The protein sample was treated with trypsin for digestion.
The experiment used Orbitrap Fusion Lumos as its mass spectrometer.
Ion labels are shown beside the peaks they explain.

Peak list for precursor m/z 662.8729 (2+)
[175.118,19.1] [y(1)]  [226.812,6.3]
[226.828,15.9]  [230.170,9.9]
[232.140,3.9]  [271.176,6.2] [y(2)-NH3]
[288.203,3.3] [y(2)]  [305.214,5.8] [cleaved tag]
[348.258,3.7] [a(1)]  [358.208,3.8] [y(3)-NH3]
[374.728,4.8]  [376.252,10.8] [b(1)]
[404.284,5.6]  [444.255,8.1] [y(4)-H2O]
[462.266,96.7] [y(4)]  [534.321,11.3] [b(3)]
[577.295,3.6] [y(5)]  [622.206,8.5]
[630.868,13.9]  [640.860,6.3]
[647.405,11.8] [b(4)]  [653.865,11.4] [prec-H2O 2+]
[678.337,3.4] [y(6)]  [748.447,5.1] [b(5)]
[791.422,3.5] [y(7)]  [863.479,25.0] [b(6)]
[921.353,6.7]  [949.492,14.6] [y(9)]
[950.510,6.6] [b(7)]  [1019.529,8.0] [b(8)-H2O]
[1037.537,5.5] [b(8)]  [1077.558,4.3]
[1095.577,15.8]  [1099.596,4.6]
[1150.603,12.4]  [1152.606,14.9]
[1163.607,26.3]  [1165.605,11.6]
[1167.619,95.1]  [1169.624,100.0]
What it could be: {"(tmtpro)-AGTLTDSSLR": "99%"}
Bond coverage: 8 of 9 | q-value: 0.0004 | Neutral mass: 1323.731 Da | Order not fixed by the main ion series: G2-T3